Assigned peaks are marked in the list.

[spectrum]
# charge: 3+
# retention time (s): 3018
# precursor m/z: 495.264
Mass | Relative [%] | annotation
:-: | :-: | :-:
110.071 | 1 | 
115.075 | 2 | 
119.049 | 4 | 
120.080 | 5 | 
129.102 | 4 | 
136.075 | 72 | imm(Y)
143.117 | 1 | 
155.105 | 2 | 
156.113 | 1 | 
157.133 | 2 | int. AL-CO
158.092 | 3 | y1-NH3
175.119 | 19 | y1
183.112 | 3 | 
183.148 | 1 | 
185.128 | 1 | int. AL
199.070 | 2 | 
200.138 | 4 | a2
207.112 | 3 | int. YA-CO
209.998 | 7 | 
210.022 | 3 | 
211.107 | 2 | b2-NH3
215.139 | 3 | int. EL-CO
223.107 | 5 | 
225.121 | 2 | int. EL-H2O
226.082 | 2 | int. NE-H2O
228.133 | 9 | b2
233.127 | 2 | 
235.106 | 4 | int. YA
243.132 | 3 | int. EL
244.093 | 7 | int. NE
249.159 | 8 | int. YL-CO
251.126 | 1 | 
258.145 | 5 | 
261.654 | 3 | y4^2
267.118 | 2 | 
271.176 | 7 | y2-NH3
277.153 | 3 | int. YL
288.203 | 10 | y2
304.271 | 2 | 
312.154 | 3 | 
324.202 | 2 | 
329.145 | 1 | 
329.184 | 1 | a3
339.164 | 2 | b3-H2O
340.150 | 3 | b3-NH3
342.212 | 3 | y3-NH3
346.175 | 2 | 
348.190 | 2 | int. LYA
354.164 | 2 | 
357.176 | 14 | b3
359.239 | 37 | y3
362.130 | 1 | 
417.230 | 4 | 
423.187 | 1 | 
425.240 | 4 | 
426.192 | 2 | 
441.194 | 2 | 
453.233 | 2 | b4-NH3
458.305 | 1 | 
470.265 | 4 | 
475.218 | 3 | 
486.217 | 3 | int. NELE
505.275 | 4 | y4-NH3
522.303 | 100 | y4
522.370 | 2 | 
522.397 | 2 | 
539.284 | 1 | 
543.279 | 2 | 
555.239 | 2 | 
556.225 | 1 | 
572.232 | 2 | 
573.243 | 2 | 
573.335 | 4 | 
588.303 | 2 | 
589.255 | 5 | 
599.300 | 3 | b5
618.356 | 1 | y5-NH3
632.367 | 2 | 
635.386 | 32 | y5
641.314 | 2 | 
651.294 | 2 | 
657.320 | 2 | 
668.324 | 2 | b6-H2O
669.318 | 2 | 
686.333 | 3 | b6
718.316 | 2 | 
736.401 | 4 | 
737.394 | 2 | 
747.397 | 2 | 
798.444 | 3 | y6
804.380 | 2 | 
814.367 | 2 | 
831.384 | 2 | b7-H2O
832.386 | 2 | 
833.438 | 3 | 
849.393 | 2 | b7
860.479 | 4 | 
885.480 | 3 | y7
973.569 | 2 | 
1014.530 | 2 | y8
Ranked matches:
* LNELESYLYALR (0.99)
Molecular formula: C68H106N16O21
Intensity explained: 73%
Backbone bonds with an ion: 10 of 11
Protein match: DnaK family protein (TGGT1_219310, S7V1R0)
Order not fixed by the main ion series: L1-N2

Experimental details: The sample derives from Toxoplasma gondii GT1. Experimental condition: material: tachyzoites. The digest was prepared with trypsin. Recorded on Q Exactive.